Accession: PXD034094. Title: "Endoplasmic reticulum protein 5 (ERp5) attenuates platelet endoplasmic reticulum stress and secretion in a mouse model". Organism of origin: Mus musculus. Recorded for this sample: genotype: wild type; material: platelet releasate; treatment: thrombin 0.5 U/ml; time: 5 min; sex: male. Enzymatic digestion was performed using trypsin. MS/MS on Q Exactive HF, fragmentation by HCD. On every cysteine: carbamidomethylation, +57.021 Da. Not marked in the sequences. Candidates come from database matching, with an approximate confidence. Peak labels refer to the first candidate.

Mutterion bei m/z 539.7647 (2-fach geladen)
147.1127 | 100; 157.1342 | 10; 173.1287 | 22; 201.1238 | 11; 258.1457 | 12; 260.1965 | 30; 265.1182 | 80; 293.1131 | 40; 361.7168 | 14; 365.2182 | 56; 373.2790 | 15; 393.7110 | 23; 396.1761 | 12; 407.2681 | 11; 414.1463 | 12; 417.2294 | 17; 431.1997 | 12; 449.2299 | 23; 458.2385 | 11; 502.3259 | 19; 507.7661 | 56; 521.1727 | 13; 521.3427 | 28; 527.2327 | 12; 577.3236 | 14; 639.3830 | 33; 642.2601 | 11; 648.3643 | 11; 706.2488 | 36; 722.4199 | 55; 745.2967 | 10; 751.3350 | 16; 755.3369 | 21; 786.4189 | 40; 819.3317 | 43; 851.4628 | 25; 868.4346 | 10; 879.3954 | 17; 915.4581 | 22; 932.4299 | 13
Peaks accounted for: 147.1127 is y1 +K | 260.1965 is y2 +L | 373.2790 is y3 +L | 502.3259 is y4 +E | 639.3830 is y5 +H | 786.4189 is y6 +M[Oxidation] | 393.7110 is y6++ | 915.4581 is y7 +E | 458.2385 is y7++ | 293.1131 is b2 +YE | 706.2488 is b5 +M[Oxidation]HE | 819.3317 is b6 +L | 932.4299 is b7 +L | 722.4199 is y6-CH4SO | 851.4628 is y7-CH4SO | 449.2299 is y7-H2O++ | 755.3369 is b6-CH4SO | 265.1182 is a2 | 507.7661 is parent-CH4SO++ | 414.1463 is int EM[Oxidation]H
Putative IDs:
#1 YEM[Oxidation]HELLK	very high, 99%
Error: -1.5 ppm
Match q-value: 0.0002
Protein: Protein Z-dependent protease inhibitor (Serpina10, Q8R121)
Location: 350-357
Organism: Mus musculus
Stretches of unproven order: none